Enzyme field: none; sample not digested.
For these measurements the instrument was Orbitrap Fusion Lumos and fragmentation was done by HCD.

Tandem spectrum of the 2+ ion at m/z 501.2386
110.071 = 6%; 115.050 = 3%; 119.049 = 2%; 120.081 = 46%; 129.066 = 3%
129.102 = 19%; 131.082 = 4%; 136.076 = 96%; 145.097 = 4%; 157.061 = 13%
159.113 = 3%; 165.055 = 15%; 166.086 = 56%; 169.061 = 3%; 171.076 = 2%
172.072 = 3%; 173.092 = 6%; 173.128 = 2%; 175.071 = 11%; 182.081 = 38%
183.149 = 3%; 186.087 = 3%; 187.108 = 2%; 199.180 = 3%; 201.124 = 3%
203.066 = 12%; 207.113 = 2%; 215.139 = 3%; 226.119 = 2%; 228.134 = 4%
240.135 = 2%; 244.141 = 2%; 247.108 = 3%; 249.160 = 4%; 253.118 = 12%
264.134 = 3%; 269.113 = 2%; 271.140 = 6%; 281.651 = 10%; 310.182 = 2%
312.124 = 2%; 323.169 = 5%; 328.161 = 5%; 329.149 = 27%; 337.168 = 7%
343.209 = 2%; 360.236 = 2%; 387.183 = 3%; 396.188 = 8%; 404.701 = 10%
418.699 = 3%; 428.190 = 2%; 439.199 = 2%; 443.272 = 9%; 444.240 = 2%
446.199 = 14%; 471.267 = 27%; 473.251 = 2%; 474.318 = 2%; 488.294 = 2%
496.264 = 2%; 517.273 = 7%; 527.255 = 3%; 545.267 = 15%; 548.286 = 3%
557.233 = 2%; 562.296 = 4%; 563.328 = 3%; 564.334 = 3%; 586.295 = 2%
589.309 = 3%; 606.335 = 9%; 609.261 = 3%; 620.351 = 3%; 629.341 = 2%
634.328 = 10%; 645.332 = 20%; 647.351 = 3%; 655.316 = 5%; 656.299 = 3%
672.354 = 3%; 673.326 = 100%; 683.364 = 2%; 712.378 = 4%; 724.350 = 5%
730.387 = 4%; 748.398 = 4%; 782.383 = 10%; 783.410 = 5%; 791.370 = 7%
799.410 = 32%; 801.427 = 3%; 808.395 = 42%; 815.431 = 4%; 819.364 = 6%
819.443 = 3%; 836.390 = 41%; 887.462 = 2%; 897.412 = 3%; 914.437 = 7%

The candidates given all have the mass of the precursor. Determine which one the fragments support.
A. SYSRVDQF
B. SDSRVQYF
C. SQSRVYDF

SDSRVQYF, listed as B. Matched b and y ions stand at 4 for A, 12 for B and 4 for C.

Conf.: 0.99
Fragment ions: 120.081 [Imm-F] | 136.076 [Imm-Y] | 166.086 [y1] | 175.071 [a2] | 203.066 [b2] | 228.134 [int VQ] | 244.141 [int SR] | 264.134 [b5-H2O++] | 328.161 [b6-H2O++] | 329.149 [y2] | 337.168 [b6++] | 343.209 [int SRV] | 418.699 [b7++] | 428.190 [b4-H2O] | 439.199 [y3-H2O] | 446.199 [b4] | 471.267 [int SRVQ] | 517.273 [a5] | 527.255 [b5-H2O] | 545.267 [b5] | 645.332 [a6] | 655.316 [b6-H2O] | 656.299 [b6-NH3] | 673.326 [b6] | 712.378 [y5] | 782.383 [y6-NH3] | 799.410 [y6] | 808.395 [a7] | 819.364 [b7-NH3] | 836.390 [b7] | 897.412 [y7-NH3] | 914.437 [y7]
Probably mixed in: GQKFSVTAY, charge 2, m/z 500.76; its peaks: 182.081 [y1] | 186.087 [b2] | 253.118 [y2] | 548.286 [b5] | 647.351 [b6] | 748.398 [b7] | 815.431 [y7]